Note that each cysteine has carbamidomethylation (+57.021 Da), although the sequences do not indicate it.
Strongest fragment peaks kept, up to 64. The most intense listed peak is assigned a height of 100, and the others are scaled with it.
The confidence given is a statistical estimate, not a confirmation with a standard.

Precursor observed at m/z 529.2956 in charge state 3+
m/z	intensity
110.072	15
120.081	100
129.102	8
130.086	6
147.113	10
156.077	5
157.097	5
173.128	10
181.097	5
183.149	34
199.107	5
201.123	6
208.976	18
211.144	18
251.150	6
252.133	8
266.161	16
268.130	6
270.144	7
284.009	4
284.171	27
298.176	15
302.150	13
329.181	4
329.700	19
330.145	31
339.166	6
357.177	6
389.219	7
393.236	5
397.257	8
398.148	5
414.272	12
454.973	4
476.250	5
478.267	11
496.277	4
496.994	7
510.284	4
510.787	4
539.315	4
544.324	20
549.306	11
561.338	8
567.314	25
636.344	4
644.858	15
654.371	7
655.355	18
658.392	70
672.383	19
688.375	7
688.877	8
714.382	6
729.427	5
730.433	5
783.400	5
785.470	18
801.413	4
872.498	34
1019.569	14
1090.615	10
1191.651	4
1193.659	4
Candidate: PLSPTAFSLQFLHK (99%)
Theoretical neutral mass: 1584.8664 Da; Mass error: -0.9 ppm; Explained intensity: 70%; Bond coverage: 12 of 13; Taxon: Homo sapiens; Precursor neutral mass: 1584.865 Da
Peak annotations:
110.072  Imm-H
120.081  Imm-F
129.102  y(1)-H2O+
130.086  y(1)-NH3+
147.113  y(1)+
173.128  internal-LS-CO
181.097  internal-PT-H2O
183.149  a(2)+
199.107  internal-PT
201.123  internal-LS
211.144  b(2)+
251.150  internal-LH
252.133  internal-PTA-H2O
266.161  y(2)-H2O+
270.144  internal-PTA
284.171  y(2)+
298.176  b(3)+
329.181  internal-SLQ
357.177  internal-SPTA
389.219  internal-LQF
393.236  y(6)++
397.257  y(3)+
476.250  internal-FSLQ
478.267  b(5)-H2O+
496.277  b(5)+
510.284  y(8)++
510.787  y(8)++ M+1
539.315  a(6)+
544.324  y(4)+
549.306  b(6)-H2O+
567.314  b(6)+
636.344  y(11)-NH3++
644.858  y(11)++
655.355  y(5)-NH3+
672.383  y(5)+
688.375  y(12)++
688.877  y(12)++ M+1
714.382  b(7)+
783.400  b(8)-H2O+
785.470  y(6)+
801.413  b(8)+
872.498  y(7)+
1019.569  y(8)+
1191.651  y(10)+

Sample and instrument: Biological source: Homo sapiens. Peptides were produced with trypsin as the protease. Ions fragmented via HCD.